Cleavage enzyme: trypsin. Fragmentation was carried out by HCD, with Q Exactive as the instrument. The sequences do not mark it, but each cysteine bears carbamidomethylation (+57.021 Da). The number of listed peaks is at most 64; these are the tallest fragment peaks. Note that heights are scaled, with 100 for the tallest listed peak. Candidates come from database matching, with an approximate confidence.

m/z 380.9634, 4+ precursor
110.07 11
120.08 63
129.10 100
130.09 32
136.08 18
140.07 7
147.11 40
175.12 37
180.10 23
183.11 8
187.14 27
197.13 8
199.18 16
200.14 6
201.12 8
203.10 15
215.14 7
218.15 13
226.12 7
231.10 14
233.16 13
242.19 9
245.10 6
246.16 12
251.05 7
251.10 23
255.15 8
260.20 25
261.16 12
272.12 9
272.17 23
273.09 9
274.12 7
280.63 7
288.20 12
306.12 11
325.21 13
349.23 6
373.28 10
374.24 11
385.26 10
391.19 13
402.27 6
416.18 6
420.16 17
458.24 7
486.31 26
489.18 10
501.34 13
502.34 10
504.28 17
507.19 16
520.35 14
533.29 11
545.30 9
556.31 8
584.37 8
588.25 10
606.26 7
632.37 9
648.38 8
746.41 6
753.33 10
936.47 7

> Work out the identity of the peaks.
F immonium	120.08
y1-H2O	129.10
y1-NH3	130.09
y1	147.11
a2	187.14
b2-H2O	197.13
b2	215.14
y2-H2O	242.19
y2	260.20
y5²⁺	325.21
y3	374.24
internal KDGD	416.18
y4	502.34
y5-NH3	632.37
y8	936.47

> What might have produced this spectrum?
ITEIKDGDFKNLK
Assignment confidence: 99%

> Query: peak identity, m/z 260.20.
m/z 260.20 is labelled y2, which refers to the last 2 residues (LK), charge 1+.